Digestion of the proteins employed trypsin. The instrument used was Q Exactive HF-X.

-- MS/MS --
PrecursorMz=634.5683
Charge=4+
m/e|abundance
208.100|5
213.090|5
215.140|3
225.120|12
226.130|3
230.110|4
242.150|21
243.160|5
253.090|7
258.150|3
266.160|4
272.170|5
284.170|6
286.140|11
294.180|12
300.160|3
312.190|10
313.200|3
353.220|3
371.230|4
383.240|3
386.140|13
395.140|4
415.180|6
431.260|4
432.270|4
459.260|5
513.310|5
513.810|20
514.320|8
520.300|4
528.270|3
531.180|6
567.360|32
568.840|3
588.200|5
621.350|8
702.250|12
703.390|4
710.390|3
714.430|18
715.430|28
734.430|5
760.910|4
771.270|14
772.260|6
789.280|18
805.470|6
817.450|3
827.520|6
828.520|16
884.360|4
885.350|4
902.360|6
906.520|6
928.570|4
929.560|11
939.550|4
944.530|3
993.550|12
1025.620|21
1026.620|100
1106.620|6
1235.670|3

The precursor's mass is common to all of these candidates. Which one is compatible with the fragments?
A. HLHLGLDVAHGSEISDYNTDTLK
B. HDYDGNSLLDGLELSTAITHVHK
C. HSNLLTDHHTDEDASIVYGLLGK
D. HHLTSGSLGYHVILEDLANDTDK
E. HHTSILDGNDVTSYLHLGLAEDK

Answer: B, HDYDGNSLLDGLELSTAITHVHK.

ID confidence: 0.99
Matched peaks:
253.090	b2
266.160	y2-H2O
284.170	y2
286.140	int(LDG)
383.240	y3
386.140	b7-H2O^2
395.140	b7^2
415.180	int(DGLE)
520.300	y4
531.180	b4
588.200	b5
621.350	y5
702.250	b6
703.390	y13^2
734.430	y6
760.910	y14^2
771.270	b7-H2O
772.260	b7-NH3
789.280	b7
805.470	y7
817.450	y15^2
884.360	b8-H2O
885.350	b8-NH3
902.360	b8
906.520	y8
993.550	y9
1106.620	y10
1235.670	y11